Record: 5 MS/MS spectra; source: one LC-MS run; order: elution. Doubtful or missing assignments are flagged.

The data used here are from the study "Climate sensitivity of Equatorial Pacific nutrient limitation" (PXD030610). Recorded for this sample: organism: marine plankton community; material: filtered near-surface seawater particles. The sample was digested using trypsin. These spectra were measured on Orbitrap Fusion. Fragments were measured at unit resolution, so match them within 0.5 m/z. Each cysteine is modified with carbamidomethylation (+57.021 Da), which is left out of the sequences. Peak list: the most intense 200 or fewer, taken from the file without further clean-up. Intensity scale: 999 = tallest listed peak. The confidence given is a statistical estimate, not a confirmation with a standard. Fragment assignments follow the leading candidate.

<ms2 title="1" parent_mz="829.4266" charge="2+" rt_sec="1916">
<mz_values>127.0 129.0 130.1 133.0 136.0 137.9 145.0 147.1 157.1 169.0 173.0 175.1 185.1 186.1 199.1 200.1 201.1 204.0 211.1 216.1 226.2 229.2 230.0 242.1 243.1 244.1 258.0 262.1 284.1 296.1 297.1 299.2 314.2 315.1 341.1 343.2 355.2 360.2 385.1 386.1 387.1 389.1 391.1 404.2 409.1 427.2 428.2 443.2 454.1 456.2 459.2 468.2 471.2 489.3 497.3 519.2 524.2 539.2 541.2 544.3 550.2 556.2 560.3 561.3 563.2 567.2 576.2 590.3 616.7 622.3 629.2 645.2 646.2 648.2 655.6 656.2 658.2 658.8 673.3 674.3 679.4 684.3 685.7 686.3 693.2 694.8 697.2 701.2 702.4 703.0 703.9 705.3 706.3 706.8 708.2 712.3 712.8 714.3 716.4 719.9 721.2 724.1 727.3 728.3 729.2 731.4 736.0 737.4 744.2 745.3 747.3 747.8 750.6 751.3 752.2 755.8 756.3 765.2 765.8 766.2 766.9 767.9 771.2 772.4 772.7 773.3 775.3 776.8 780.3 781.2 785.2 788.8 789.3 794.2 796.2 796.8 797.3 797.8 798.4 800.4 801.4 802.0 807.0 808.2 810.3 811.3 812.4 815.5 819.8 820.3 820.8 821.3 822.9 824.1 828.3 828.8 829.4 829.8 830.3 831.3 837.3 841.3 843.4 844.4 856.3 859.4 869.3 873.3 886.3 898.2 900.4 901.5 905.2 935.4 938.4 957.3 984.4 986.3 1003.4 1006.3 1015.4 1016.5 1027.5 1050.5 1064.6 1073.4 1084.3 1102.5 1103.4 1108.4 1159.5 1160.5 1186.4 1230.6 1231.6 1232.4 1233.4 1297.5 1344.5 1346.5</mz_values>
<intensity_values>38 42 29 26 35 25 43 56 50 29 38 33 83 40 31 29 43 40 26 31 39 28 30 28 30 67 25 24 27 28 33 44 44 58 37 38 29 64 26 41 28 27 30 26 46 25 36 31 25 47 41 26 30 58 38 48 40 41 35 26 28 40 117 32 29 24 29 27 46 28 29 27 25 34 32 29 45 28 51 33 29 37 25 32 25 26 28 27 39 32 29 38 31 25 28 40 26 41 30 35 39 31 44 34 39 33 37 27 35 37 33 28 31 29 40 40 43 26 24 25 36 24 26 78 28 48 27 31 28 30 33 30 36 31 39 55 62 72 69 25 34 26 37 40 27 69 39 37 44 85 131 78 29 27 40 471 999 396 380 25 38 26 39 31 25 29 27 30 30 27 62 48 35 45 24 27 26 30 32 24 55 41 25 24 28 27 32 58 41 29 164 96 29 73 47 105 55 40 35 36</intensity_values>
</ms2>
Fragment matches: y1 147.1; a2 157.1; b2 185.1; y2-NH3 229.2; b3-H2O 296.1; b3 314.2; y3-NH3 343.2; y3 360.2; b4 428.2; y4 489.3; b6-NH3 539.2; b6 556.2; y5 560.3; y5 M+1 561.3; y6 673.3; y7 772.4; b9-H2O 797.3; p-H2O 2+ 820.3; y8 843.4; b10-NH3 869.3; b10 886.3; y9 900.4; y10 1015.4; y10 M+1 1016.5; y11 1102.5; y11 M+1 1103.4; y12 1159.5; y12 M+1 1160.5; y13 1230.6; y13 M+1 1231.6
Best hit: IAENAGSN[+0.9840]GAVIAENVK (secure)
Molecular formula: C69H116N20O27
Backbone bonds with an ion: 14 of 16
Observed mass: 1656.839 Da

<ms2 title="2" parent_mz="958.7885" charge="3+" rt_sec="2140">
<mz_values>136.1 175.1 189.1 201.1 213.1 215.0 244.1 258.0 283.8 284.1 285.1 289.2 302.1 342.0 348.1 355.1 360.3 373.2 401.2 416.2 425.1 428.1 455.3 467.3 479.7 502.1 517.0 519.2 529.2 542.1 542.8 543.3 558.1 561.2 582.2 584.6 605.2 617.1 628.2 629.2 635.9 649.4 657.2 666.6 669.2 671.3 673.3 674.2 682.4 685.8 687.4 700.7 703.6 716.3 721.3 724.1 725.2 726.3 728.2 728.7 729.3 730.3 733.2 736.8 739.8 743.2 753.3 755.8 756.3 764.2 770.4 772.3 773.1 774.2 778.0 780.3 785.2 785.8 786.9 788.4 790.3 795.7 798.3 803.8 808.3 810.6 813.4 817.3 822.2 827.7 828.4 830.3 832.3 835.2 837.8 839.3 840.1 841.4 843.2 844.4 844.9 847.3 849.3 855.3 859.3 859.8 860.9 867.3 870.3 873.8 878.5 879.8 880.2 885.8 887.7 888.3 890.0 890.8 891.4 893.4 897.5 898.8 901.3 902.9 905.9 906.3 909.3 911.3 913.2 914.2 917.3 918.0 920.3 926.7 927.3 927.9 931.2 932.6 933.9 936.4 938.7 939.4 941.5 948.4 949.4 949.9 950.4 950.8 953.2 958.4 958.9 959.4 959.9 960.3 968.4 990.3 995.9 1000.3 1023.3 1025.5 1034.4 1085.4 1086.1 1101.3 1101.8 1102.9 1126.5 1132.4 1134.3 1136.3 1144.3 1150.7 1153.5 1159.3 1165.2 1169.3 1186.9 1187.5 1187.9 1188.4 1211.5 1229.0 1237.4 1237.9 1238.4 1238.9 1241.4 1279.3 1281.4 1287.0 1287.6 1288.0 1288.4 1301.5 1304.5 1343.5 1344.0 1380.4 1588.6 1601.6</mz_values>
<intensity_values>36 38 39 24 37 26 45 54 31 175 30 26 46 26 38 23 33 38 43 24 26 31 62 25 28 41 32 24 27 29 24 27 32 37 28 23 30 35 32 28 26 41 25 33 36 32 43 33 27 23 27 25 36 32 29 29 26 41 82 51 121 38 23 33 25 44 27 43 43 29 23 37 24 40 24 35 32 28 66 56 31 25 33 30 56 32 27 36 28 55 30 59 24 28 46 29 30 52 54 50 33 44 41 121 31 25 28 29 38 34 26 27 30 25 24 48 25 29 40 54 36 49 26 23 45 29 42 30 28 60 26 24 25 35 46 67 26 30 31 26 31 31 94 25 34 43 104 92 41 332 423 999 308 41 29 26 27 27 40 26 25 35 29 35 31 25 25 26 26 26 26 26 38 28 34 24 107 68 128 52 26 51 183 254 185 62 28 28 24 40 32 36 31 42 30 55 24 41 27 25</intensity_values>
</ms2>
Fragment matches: immonium Y 136.1; b2 189.1; y2 244.1; b3-H2O 284.1; b3 302.1; b4 401.2; y4 455.3; y6 671.3; y7 728.2; y8 841.4; b11 1034.4; y21 2+ 1101.3; y10 1132.4; y23 2+ 1186.9; y24 2+ 1237.9; y12 1304.5
Best hit: STLVTGDESGSGHQLTGDQYLGSEPNPK (probable)
Molecular formula: C120H188N34O48
Backbone bonds with an ion: 13 of 27
Observed mass: 2873.344 Da

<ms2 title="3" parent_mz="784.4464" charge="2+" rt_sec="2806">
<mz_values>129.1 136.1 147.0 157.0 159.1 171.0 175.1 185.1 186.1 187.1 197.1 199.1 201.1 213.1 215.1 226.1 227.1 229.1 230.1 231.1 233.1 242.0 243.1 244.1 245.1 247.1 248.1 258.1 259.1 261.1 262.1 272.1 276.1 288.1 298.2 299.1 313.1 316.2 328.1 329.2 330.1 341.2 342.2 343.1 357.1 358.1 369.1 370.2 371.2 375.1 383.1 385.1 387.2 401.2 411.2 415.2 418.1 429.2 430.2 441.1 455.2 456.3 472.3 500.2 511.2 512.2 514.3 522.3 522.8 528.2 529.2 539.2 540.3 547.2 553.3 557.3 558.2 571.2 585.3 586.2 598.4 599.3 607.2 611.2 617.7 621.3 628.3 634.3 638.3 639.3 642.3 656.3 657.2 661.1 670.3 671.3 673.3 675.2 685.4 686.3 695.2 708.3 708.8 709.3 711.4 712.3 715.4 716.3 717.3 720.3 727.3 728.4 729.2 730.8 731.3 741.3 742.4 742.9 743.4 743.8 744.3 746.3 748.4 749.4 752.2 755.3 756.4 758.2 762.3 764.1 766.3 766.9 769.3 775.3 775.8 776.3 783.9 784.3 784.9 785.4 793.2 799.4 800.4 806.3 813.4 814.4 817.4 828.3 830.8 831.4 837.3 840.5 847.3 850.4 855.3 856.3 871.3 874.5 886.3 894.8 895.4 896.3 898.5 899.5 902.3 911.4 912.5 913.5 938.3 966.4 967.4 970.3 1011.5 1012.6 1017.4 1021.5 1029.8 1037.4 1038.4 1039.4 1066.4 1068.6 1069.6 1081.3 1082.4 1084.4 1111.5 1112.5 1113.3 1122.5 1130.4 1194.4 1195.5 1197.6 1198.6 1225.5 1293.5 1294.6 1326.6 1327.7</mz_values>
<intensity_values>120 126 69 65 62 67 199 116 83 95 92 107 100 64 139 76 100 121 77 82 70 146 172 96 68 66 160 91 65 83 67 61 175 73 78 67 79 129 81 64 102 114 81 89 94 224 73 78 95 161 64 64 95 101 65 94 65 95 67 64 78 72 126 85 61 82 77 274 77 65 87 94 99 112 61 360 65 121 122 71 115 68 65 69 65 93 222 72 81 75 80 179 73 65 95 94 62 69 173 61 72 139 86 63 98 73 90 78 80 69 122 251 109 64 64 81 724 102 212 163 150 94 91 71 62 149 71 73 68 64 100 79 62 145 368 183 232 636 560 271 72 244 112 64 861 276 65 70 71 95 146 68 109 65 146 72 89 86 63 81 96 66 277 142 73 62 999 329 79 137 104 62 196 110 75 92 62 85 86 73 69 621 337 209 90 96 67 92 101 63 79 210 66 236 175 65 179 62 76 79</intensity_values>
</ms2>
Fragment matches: y1-H2O 171.0; b3 242.0; y2 288.1; b4 371.2; y3 401.2; y4 472.3; b5 500.2; a6 529.2; b6-H2O 539.2; b6 557.3; b6 M+1 558.2; y5 571.2; y6 628.3; b7-H2O 638.3; b7 656.3; b7 M+1 657.2; y7 685.4; y7 M+1 686.3; y8 742.4; b8 755.3; b8 M+1 756.4; p-H2O 2+ 775.8; y9 813.4; y9 M+1 814.4; y10 912.5; y10 M+1 913.5; y11 1011.5; y11 M+1 1012.6; y12 1068.6; y12 M+1 1069.6; y13 1197.6; y13 M+1 1198.6; y14 1326.6; y14 M+1 1327.7
Best hit: AAVEEGVVAGGGVALVR[+14.0157] (uncertain)
Observed mass: 1566.878 Da

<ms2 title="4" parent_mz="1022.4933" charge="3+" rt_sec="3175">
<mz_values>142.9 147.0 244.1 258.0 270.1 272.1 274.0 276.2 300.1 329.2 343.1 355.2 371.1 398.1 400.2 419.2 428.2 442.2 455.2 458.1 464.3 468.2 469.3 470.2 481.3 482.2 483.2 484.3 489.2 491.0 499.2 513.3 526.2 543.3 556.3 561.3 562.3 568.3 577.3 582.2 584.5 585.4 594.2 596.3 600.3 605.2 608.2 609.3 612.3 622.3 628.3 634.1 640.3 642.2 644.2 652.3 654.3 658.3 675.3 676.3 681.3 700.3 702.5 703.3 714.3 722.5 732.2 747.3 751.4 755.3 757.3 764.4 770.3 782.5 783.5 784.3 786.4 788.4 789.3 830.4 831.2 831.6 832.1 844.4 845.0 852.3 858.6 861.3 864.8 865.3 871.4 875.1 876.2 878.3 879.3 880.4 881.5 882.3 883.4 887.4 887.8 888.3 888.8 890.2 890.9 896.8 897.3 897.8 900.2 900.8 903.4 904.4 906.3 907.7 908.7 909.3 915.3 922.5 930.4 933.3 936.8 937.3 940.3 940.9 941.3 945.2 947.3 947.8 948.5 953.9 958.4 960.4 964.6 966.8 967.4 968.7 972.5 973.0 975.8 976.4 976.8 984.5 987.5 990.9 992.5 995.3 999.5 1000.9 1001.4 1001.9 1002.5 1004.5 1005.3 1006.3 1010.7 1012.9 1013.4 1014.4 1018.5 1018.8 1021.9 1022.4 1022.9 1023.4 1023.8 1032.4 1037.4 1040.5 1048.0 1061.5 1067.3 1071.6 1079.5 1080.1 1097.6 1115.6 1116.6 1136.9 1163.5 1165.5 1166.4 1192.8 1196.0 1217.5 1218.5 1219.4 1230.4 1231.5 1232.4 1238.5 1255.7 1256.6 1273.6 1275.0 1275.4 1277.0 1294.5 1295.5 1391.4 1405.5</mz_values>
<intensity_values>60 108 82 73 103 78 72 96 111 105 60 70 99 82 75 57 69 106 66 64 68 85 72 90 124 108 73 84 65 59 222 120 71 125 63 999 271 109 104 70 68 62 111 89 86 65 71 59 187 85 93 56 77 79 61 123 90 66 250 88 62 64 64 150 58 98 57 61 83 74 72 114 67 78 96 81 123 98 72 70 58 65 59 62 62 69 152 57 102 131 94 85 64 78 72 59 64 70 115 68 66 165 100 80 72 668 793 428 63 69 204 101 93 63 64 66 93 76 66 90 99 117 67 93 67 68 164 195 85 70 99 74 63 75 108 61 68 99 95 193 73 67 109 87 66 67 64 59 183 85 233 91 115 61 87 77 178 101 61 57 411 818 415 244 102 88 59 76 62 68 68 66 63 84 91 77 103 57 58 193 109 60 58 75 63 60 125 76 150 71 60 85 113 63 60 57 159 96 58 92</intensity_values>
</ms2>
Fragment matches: y1 147.0; a3 244.1; b3 272.1; y2 276.2; b4 400.2; y4 464.3; b5 499.2; y5 561.3; y5 M+1 562.3; b6 612.3; y6 675.3; y6 M+1 676.3; y7-H2O 770.3; y7 788.4; b9-H2O 883.4; y16 2+ 897.3; y8 903.4; y8 M+1 904.4; y17 2+ 947.3; y18 2+ 976.4; b10-H2O 984.5; y9-NH3 1001.4; b10 1002.5; y9 1018.5; y19 2+ 1032.4; b11-H2O 1097.6; b11 1115.6; y10 1165.5; y10 M+1 1166.4; b13-NH3 1256.6; b13 1273.6; y11 1294.5; y11 M+1 1295.5; y12-NH3 1405.5
Best hit: GLTQVLSTTTLGTPSDAQEM[+15.9949]DDLNPSTEK (secure)
Molecular formula: C126H209N33O53S
Backbone bonds with an ion: 18 of 28
Observed mass: 3064.458 Da

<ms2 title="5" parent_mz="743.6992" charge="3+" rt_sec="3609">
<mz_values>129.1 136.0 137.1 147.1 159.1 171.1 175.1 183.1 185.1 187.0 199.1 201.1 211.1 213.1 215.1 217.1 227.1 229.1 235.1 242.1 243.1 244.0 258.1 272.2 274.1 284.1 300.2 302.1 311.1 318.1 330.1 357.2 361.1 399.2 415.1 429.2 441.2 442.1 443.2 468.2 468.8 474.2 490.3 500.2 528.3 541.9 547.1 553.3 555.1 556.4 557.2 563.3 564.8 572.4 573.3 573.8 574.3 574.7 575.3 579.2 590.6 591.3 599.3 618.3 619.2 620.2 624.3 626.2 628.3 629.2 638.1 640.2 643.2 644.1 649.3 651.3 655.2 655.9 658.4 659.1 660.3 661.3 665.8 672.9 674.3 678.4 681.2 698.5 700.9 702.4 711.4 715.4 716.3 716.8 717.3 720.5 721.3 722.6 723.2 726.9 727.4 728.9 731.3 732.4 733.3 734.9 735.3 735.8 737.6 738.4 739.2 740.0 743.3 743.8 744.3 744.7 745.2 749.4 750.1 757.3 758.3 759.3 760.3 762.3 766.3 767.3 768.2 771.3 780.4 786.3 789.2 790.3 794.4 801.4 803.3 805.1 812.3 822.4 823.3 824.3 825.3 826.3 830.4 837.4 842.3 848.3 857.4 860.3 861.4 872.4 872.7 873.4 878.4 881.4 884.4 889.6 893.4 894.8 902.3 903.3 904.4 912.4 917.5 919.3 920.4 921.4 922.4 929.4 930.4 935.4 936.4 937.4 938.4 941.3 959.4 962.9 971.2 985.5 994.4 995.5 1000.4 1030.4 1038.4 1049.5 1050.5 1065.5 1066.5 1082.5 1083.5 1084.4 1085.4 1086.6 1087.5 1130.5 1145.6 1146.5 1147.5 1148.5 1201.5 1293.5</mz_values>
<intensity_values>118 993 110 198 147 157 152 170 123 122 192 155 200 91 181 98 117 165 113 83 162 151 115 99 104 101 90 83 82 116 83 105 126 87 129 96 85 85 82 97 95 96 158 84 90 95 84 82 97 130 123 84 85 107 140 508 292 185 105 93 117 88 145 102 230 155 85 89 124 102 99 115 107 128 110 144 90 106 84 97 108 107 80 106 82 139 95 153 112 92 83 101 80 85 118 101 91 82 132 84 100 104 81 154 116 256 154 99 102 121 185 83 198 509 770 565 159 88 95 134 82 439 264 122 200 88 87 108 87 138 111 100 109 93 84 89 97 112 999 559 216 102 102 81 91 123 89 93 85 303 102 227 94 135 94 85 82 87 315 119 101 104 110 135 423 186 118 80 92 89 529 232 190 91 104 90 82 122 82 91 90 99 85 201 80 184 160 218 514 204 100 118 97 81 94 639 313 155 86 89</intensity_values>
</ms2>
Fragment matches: y1 175.1; b2 215.1; y2 274.1; b9 2+ 541.9; y9 2+ or y4-NH3 573.3; b9 1082.5; y9 1145.6
Best hit: TIRFCFADAAHISM[+15.9949]RCVR isolated at M+2 (outside chance) / AEGVEYNVGKFPMMANSRAR isolated at M+2 (outside chance) / AEGVEYNVGKFPMMAN[+0.9840]SRAR isolated at M+1 (outside chance)
Observed mass: 2228.076 Da (M+2 peak)